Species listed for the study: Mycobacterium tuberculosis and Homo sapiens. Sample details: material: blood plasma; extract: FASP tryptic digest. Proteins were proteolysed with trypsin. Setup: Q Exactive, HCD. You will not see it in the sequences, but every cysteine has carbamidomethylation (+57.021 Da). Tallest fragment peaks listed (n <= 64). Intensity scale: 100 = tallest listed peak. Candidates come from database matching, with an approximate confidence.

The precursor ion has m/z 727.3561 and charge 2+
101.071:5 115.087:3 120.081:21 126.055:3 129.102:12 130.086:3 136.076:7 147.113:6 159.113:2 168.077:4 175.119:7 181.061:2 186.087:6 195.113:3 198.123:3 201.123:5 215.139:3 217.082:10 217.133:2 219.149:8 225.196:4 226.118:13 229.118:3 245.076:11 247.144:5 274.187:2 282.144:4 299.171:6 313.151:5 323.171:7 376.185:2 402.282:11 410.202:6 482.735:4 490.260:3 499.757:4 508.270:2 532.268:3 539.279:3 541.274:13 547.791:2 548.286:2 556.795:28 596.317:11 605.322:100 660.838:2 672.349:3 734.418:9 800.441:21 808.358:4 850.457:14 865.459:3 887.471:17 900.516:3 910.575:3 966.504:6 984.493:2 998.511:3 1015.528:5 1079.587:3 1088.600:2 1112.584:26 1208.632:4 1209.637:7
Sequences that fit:
1. DEPPQSPWDRVK (prob. 99%)
Mods: none
Molecular formula: C64H96N18O21
Calculated monoisotopic mass: 1452.6997 Da
Error: -1.4 ppm
Bond coverage: 7 of 11
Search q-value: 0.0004
Protein: Apolipoprotein A-I (APOA1, P02647)
Taxon: Homo sapiens
Measured neutral mass: 1452.698 Da
Peptide ends: one end was not made by the enzyme
Order not fixed by the main ion series: D1-E2, P7-D9, R10-V11
Fragment matches:
imm(Q)	101.071
y1-H2O	129.102
y1-NH3	130.086
y1	147.113
int PP	195.113
int PQ-CO	198.123
a2	217.082
int PQ	226.118
b2	245.076
int PQS	313.151
int PPQ	323.171
y3	402.282
int PPQS	410.202
y8-NH3²⁺	499.757
y8²⁺	508.270
y9-H2O²⁺	547.791
y9-NH3²⁺	548.286
y9²⁺	556.795
y10-H2O²⁺	596.317
y10²⁺	605.322
y11-H2O²⁺	660.838
y6	800.441
y7	887.471
y8-NH3	998.511
y8	1015.528
y9	1112.584
y10	1209.637